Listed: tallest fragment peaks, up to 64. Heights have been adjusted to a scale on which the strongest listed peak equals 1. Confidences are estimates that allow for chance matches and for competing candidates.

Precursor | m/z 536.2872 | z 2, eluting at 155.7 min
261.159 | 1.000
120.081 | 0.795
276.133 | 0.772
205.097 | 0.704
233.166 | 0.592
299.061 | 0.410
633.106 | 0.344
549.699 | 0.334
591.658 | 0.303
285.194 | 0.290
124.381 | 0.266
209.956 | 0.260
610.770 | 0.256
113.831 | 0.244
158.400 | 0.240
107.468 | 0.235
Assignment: unassigned
Observed mass: 1070.560 Da

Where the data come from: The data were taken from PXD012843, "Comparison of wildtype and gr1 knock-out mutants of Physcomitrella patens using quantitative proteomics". The sample was taken from Physcomitrium patens. The sample: material: protonema; treatment: low light; mixed genotypes: wild type background (plastid roGFP2 sensor line) and gr1 knockout. The enzyme used for digestion was trypsin. Precursors were fragmented using HCD; instrument: Q Exactive.